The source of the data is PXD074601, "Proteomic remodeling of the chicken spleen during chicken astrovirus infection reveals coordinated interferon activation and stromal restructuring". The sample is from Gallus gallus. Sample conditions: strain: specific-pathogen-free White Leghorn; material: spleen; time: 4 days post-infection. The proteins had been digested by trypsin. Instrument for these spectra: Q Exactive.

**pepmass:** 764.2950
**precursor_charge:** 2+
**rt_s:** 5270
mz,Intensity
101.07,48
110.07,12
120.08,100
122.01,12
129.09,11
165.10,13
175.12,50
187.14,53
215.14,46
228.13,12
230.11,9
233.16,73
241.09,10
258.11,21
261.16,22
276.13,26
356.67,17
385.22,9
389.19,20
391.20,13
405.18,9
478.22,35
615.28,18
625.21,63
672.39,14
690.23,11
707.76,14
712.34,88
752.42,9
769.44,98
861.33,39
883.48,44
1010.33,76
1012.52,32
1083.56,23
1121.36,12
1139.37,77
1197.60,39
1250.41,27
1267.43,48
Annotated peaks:
ion	m/z
imm Q	101.07
imm H	110.07
imm F	120.08
y1	175.12
QE-CO internal	230.11
a2	233.16
QE internal	258.11
b2	261.16
FQ internal	276.13
y6²⁺	356.67
y3	391.20
FQE internal	405.18
y4	478.22
y5	615.28
y10-H2O²⁺	625.21
y11²⁺	707.76
y6	712.34
y7	861.33
y8	1010.33
y9-H2O	1121.36
y9	1139.37
y10-NH3	1250.41
y10	1267.43
Peptide call: LFQEC[Methylthio]C[Methylthio]PHSTDR 99%
Calculated monoisotopic mass: 1526.5775 Da | Explained intensity: 66% | Bond coverage: 10 of 11
Probable second peptide in the scan: TLINAENPPMAVVR, charge 2, m/z 762.91; its peaks: b2 215.14, y6 672.39, y7 769.44, y8 883.48, y9 1012.52, y10 1083.56, y11 1197.60